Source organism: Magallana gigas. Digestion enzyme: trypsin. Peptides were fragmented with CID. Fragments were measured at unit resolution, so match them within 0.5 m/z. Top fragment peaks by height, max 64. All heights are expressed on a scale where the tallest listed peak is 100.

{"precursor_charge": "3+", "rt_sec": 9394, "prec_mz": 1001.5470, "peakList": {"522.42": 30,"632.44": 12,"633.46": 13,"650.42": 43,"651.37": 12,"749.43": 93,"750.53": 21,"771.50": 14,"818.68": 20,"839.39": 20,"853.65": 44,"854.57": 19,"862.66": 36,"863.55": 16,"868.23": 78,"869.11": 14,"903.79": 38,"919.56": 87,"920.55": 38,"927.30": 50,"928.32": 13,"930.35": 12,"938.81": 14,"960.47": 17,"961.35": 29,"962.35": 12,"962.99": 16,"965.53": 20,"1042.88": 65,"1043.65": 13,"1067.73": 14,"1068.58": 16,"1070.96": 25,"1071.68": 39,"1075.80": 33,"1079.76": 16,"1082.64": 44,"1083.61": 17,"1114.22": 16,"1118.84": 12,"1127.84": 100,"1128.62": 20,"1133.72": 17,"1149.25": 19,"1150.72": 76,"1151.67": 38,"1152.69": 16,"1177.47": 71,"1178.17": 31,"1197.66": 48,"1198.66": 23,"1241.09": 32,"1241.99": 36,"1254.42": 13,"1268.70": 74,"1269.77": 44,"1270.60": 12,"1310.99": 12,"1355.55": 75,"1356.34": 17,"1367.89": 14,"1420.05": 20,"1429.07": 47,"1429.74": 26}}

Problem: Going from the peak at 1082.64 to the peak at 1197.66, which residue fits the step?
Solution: The gap amounts to 115.02; the matching residue is aspartate (D) at residue mass 115.03.

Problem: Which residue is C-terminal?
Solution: K, lysine.

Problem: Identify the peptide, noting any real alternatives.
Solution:
  VIVAINKDPEAPIFQVADYGIVQDLFK (prob. 99%)

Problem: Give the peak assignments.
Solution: y4 (522.42), y5 (650.42), y6 (749.43), y7 (862.66), y8 (919.56), y9 (1082.64), y10 (1197.66), y11 (1268.70), y12 (1367.89), y16^2 (927.30), y19^2 (1075.80), y22^2 (1254.42), y23^2 (1310.99), b8 (853.65), b10 (1079.76), b11 (1150.72), b15^2 (818.68), b16^2 (868.23), b17^2 (903.79), b18^2 (961.35), b19^2 (1042.88), b21^2 (1127.84), b22^2 (1177.47), b23^2 (1241.09), b25^2 (1355.55), b26^2 (1429.07), y5-H2O (632.44), b21-H2O^2 (1118.84), b26-H2O^2 (1420.05), y5 iso1 (651.37), y6 iso1 (750.53), b8 iso1 (854.57), y7 iso1 (863.55), y8 iso1 (920.55), y9 iso1 (1083.61), b11 iso1 (1151.67), y10 iso1 (1198.66), y11 iso1 (1269.77)

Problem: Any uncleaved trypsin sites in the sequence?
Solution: The enzyme failed to cut after K7, giving a count of 1.

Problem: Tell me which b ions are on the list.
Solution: b8, b10, b11, b15, b16, b17, b18, b19, b21, b22, b23, b25 and b26.